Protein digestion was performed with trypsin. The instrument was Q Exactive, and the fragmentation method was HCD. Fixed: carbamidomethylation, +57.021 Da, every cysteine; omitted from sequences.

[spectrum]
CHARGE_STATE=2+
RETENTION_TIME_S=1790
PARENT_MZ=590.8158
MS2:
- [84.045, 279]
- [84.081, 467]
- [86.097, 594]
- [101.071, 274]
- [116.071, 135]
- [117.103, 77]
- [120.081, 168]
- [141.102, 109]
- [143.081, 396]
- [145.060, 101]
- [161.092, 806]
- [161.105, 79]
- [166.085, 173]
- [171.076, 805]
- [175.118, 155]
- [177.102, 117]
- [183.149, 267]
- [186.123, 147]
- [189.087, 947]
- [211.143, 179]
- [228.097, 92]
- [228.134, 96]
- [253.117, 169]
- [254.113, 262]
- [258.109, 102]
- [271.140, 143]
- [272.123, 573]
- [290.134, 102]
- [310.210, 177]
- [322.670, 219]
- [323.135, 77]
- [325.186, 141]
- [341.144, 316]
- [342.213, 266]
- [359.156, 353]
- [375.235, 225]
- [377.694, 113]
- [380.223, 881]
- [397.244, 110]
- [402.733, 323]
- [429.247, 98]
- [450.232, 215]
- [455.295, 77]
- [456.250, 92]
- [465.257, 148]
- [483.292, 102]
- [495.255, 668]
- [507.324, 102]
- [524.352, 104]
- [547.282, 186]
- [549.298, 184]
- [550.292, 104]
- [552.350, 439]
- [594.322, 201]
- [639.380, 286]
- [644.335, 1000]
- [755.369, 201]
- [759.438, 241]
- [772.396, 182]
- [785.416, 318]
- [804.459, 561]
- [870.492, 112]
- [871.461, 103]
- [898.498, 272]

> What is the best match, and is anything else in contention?
TSTSPIVKSFN
Estimated probability: 99%
Not ruled out: none close

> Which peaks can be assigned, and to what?
495.255 -> y4 | 594.322 -> y5 +V | 804.459 -> y7 +PI | 402.733 -> y7(2+) | 189.087 -> b2 +TS | 290.134 -> b3 +T | 171.076 -> b2-H2O | 272.123 -> b3-H2O | 359.156 -> b4-H2O | 161.092 -> a2 | 310.210 -> internal PIV | 397.244 -> internal SPIV | 84.081 -> imm K-NH3 | 86.097 -> imm L/I | 120.081 -> imm F

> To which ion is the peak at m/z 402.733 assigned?
The ion observed at m/z 402.733 is y7(2+). It represents the last 7 residues (PIVKSFN), charge 2+.

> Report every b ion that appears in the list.
b2 and b3.

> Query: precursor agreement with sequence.
The mass error is +3.0 ppm, as the calculated m/z is 590.8141.

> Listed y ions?
y4, y5 and y7.